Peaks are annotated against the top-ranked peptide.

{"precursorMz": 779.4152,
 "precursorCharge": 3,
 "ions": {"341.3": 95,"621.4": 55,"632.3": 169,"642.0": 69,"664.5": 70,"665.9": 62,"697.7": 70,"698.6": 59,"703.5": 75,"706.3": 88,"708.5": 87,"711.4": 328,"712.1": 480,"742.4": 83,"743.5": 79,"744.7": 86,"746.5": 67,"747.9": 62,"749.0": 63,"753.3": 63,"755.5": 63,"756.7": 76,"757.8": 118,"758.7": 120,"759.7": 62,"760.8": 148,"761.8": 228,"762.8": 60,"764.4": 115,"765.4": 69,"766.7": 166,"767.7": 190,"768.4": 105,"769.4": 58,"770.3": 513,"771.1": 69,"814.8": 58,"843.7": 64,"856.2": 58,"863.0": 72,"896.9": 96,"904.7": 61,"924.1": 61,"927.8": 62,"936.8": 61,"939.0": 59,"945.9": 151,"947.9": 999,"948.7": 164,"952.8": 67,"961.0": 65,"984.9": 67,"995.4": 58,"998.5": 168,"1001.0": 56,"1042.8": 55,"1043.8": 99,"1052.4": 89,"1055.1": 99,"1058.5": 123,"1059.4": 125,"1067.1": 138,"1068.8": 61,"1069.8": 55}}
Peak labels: -
Candidate: no reliable match
Observed mass: 2335.224 Da

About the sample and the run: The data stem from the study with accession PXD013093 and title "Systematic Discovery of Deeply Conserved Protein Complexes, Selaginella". Sample source (organism): Selaginella moellendorffii. The sample: run type: fraction series; material: green tissue; extract: native protein extract, size exclusion chromatography; fraction: SEC fraction 23. Cleaved with trypsin. Data acquired on Orbitrap Fusion Lumos. Fragment m/z values are accurate only to about 0.5.